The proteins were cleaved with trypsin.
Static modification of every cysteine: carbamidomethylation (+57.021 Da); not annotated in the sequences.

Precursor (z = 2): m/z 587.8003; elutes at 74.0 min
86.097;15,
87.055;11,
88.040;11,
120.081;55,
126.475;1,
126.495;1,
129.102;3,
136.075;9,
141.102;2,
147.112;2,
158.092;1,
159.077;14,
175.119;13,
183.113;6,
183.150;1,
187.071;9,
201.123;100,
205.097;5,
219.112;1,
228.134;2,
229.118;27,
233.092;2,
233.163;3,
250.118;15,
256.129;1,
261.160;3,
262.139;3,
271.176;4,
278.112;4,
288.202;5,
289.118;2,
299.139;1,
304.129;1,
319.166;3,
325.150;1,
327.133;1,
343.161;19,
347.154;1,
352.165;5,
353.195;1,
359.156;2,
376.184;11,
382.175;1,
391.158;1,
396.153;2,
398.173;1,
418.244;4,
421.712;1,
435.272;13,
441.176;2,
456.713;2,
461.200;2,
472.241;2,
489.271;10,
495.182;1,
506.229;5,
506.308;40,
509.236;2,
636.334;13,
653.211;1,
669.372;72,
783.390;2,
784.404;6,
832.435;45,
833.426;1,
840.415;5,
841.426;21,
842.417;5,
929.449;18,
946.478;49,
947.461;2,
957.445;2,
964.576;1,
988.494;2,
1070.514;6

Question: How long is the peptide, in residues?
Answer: It has 9 residues.

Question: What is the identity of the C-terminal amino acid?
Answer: The residue is arginine (R).

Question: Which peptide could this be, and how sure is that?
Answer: DLNYYAFLR (prob. 99%)

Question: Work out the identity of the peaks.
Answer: 175.119 -> y1; 288.202 -> y2; 435.272 -> y3; 506.308 -> y4; 669.372 -> y5; 832.435 -> y6; 946.478 -> y7; 229.118 -> b2; 343.161 -> b3; 506.229 -> b4; 158.092 -> y1-NH3; 271.176 -> y2-NH3; 418.244 -> y3-NH3; 929.449 -> y7-NH3; 325.150 -> b3-H2O; 88.040 -> a1; 201.123 -> a2; 219.112 -> int. AF; 228.134 -> int. LN; 233.163 -> int. FL-CO; 250.118 -> int. NY-CO; 261.160 -> int. FL; 278.112 -> int. NY; 299.139 -> int. YY-CO; 327.133 -> int. YY; 382.175 -> int. YAF; 398.173 -> int. YYA; 441.176 -> int. NYY; 86.097 -> imm. L/I; 87.055 -> imm. N; 120.081 -> imm. F; 136.075 -> imm. Y

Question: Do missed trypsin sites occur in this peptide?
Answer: No, none.

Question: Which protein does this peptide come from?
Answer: Cell division cycle protein 123 (SMACR_05332, A0A8S9A0F2), residues 248 to 256.

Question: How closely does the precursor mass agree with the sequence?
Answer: The m/z calculates to 587.7982, so the error is +3.6 ppm.